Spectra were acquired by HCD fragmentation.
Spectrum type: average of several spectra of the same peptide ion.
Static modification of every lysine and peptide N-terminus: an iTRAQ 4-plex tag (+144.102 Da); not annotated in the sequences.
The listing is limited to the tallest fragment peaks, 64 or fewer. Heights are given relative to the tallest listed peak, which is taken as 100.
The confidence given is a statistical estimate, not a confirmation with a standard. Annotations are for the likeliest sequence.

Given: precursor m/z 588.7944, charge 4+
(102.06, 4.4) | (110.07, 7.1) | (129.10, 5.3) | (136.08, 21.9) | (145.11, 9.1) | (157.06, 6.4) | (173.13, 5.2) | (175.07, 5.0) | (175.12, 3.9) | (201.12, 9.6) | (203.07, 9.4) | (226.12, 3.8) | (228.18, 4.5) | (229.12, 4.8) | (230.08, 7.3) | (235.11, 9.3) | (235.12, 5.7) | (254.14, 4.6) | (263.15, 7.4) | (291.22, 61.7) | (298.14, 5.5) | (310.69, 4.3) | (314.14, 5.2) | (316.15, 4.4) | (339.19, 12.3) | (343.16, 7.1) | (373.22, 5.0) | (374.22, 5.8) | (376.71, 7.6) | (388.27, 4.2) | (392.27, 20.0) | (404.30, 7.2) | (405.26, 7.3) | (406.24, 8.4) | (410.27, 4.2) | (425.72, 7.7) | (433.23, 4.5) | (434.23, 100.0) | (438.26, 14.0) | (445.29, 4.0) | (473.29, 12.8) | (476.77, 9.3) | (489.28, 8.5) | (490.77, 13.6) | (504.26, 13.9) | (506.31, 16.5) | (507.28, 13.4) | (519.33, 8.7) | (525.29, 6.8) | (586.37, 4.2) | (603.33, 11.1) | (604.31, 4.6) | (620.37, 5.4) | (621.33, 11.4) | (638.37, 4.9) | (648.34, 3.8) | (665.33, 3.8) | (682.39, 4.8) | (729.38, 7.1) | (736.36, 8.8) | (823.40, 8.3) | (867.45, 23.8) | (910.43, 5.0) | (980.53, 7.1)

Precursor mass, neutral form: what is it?
Taking the proton mass 1.00728 off the m/z and then multiplying by 4 gives 2351.148 Da.

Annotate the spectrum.
y1 +K = 291.22; y2 +T = 392.27; y3 +N = 506.31; y4 +D = 621.33; y5 +D = 736.36; y6 +S = 823.40; y7 +S = 910.43; b2 +GH = 339.19; b3 +V = 438.26; b4 +S = 525.29; b4(2+) = 263.15; b5 +I = 638.37; b6(2+) +N = 376.71; b7 +D = 867.45; b7(2+) = 434.23; b8 +I = 980.53; b8(2+) = 490.77; b11(2+) +LSD = 648.34; y3-NH3 = 489.28; y4-H2O = 603.33; y4-NH3 = 604.31; b4-H2O = 507.28; b4-H2O(2+) = 254.14; b5-H2O = 620.37; b5-H2O(2+) = 310.69; b7-NH3(2+) = 425.72; a3 = 410.27; internal SS-H2O = 157.06; internal SI-CO = 173.13; internal SS = 175.07; internal SI = 201.12; internal SD = 203.07; internal DI = 229.12; internal ND = 230.08; internal FS = 235.11; internal LSD-H2O = 298.14; internal LSD = 316.15; internal IND = 343.16; imm. H = 110.07; cleaved tag = 145.11

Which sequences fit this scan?
GHVSINDILSDFSSDDNTK [99%]